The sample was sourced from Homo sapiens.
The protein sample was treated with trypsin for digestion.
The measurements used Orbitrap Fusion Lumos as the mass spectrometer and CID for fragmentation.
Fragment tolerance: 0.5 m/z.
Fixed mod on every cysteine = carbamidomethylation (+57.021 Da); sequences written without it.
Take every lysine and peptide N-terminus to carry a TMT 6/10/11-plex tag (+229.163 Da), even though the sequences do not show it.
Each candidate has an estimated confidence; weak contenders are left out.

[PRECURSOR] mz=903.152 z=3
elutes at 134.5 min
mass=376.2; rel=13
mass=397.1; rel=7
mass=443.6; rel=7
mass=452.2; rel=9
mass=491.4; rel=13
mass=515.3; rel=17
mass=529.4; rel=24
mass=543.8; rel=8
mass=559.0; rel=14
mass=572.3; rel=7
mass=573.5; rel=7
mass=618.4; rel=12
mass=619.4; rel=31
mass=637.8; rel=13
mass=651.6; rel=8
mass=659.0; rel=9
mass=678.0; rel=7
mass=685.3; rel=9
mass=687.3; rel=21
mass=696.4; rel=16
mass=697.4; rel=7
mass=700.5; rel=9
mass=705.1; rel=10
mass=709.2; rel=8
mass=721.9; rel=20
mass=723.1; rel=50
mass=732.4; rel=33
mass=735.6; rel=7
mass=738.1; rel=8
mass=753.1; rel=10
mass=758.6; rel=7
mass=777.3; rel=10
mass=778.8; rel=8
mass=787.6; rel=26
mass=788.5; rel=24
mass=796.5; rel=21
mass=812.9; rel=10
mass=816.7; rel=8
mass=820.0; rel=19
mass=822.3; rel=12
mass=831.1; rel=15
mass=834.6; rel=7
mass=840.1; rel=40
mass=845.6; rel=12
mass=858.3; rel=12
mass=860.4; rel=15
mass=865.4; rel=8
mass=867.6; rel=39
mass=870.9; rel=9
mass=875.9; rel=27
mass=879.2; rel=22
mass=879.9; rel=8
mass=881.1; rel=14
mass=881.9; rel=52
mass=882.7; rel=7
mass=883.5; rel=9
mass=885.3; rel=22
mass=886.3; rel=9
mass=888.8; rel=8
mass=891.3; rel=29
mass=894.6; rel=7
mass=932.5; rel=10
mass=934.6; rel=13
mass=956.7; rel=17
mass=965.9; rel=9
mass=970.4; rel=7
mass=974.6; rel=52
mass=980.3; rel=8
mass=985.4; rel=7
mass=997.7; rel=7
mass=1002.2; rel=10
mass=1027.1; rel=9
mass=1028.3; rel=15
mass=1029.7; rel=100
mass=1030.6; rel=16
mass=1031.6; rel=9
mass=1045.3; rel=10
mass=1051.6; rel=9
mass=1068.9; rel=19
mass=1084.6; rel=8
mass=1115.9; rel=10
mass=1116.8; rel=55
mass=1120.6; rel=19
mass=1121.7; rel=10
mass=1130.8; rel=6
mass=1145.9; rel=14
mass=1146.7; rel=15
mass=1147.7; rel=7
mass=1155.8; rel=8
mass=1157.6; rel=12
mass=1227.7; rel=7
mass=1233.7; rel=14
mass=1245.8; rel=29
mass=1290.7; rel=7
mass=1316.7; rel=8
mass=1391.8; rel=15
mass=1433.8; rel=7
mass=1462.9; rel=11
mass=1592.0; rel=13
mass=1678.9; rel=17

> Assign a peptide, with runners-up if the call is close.
SLVSATSVGDSGTAESPSLLQDK
Match probability: 99%

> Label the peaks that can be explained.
{"y_1": 376.2, "y_2": 491.4, "b_3": 529.4, "y_8^2+": 559.0, "y_3": 619.4, "y_10^2+": 659.0, "b_13^2+": 696.4, "b_14-H2O^2+": 723.1, "y_4": 732.4, "y_12^2+": 738.1, "b_15-H2O^2+": 787.6, "b_15^2+": 796.5, "b_16-H2O^2+": 831.1, "b_16^2+": 840.1, "y_5": 845.6, "y_15^2+": 867.6, "b_17^2+": 888.8, "b_8-H2O": 956.7, "b_8": 974.6, "y_7": 1029.7, "y_7 M+1": 1030.6, "b_20^2+": 1045.3, "y_8": 1116.8, "y_21-H2O^2+": 1130.8, "b_10": 1146.7, "b_10 M+1": 1147.7, "b_22-H2O^2+": 1157.6, "y_9-H2O": 1227.7, "b_11": 1233.7, "y_9": 1245.8, "b_12": 1290.7, "y_10": 1316.7, "b_13": 1391.8, "b_14": 1462.9, "b_15": 1592.0, "b_16": 1678.9}

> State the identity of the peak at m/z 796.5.
You are looking at b_15^2+ at m/z 796.5, which corresponds to the first 15 residues (SLVSATSVGDSGTAE), charge 2+.

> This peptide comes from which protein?
RNA-binding protein 41 (RBM41, Q96IZ5), residues 217 to 239.